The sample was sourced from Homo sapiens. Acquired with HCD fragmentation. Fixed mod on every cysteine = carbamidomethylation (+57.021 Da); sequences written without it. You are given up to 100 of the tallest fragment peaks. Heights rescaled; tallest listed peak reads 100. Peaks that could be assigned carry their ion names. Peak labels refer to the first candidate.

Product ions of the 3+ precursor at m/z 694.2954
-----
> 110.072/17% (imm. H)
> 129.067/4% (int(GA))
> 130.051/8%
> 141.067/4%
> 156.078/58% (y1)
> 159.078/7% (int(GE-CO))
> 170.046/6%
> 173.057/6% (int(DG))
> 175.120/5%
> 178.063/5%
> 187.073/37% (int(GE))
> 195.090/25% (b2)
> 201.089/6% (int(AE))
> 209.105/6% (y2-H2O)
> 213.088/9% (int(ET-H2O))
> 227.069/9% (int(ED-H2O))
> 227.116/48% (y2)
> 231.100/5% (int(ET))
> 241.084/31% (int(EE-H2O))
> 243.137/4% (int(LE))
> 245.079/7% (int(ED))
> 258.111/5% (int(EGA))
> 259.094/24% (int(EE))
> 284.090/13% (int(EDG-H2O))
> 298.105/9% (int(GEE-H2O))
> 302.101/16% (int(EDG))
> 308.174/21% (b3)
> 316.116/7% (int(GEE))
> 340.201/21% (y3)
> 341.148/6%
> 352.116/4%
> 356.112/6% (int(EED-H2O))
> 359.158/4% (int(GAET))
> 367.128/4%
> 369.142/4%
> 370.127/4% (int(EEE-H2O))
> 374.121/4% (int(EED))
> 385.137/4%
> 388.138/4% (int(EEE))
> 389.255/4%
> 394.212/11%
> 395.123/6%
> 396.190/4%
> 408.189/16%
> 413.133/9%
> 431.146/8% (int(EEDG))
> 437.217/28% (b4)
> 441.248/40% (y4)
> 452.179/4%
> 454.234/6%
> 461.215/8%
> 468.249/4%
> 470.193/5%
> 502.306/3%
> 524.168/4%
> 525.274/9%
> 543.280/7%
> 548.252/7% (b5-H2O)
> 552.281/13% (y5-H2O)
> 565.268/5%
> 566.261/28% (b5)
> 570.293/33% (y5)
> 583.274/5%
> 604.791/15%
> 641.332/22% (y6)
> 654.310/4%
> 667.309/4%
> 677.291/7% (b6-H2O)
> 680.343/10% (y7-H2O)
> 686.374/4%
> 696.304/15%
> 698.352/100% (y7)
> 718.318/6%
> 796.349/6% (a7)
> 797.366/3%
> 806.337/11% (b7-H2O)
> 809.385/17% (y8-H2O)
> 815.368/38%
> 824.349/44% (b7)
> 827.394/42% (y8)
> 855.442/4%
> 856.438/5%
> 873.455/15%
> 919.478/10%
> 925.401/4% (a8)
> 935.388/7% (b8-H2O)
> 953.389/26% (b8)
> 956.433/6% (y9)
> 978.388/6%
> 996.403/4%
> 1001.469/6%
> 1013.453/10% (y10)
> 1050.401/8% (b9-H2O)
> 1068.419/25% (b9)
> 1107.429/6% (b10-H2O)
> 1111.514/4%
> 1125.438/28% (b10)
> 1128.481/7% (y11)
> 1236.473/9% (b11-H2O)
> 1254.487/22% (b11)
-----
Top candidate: GHLEEEEEDGEEGAETLAH (very high, 99%)
Mass error: +6.7 ppm; Intensity explained: 77%; Measured neutral mass: 2079.864 Da